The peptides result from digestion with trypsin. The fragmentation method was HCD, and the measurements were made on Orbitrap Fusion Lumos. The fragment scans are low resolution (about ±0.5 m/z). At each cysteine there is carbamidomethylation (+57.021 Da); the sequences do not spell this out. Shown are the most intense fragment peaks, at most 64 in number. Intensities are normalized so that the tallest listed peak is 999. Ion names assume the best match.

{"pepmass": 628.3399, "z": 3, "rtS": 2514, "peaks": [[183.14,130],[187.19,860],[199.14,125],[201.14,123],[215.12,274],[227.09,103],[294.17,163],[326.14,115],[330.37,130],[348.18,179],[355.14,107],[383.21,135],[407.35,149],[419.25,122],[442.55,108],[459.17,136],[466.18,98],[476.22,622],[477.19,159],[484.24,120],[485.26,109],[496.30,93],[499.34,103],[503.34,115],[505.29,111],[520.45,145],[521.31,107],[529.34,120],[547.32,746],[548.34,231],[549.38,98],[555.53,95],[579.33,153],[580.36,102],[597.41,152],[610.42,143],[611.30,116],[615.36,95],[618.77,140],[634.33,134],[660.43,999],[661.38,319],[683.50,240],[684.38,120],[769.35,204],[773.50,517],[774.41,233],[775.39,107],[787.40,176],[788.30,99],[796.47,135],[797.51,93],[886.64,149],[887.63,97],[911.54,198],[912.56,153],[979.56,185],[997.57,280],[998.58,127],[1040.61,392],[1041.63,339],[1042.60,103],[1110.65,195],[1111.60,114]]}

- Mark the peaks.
  * 660.43 = y8
* 187.19 = y2-NH3
* 547.32 = y7
* 476.22 = y6
* 773.50 = y9
* 661.38 = y8 iso1
* 997.57 = b10
* 774.41 = y9 iso1
* 548.34 = y7 iso1
* 769.35 = b8-H2O
* 1110.65 = b11
* 979.56 = b10-H2O
* 348.18 = y4
* 787.40 = b8
* 477.19 = y6 iso1
* 886.64 = y10
* 383.21 = b4-H2O
* 183.14 = b2-H2O
* 998.58 = b10 iso1
* 201.14 = b2
* 419.25 = y5
* 529.34 = y7-H2O
* 484.24 = b5-H2O
* 1111.60 = b11 iso1
* 499.34 = b10(2+)
* 788.30 = b8 iso1
* 887.63 = y10 iso1
* 615.36 = b6

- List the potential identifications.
  EAAETIDGPLLILAGAGSGK
Estimated confidence: 99%

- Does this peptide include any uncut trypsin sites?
  Count: 0.

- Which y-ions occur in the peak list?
  y4, y5, y6, y7, y8, y9 and y10.